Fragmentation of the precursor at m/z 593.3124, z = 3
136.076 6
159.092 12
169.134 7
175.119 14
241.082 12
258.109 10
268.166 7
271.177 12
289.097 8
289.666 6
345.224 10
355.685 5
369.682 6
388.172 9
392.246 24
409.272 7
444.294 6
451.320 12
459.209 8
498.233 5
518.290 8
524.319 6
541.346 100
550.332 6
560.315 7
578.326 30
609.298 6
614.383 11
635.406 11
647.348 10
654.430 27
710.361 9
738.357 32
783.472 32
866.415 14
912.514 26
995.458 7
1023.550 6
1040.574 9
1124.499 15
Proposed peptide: (+304.21)-SWC(+57.02)QEELPVAVR, 99%
PTMs: a TMTpro tag on the N-terminus and carbamidomethylation on C3
Formula: C72[13C]7H125N19[15N]2O23S
Error: +0.0 ppm
Bond coverage: 10 of 11
Protein: Stalled ribosome sensor GCN1 (Gcn1, E9PVA8)
Residues: 937-948
Taxon: Mus musculus
Precursor neutral mass: 1776.915 Da
Residues whose order the peaks leave open: A10-V11
Peak annotations:
- 175.119: y1
- 345.224: y3
- 444.294: y4
- 541.346: y5
- 271.177: y5(2+)
- 654.430: y6
- 783.472: y7
- 912.514: y8
- 1040.574: y9
- 392.246: b1
- 578.326: b2
- 738.357: b3
- 866.415: b4
- 995.458: b5
- 1124.499: b6
- 524.319: y5-NH3
- 1023.550: y9-NH3
- 560.315: b2-H2O
- 550.332: a2
- 710.361: a3
- 258.109: int QE
- 268.166: int PVA
- 289.097: int C(+57.02)Q
- 159.092: immonium W

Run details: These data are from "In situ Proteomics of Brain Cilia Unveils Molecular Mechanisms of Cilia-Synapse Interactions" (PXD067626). Sample source (organism): Mus musculus. Streptavidin bead enrichment of biotinylated proteins, on-bead trypsin digestion, TMTpro labelling, pooling, high-pH reversed-phase fractionation (6 or 12 fractions); nanoLC on Accucore C18 with FAIMS on Orbitrap Exploris 480 or Ascend, HCD MS2. Sample details: extract: streptavidin-enriched biotinylated proteins; fraction: fraction 5. Proteolysis was carried out with trypsin. Spectra were acquired by HCD fragmentation.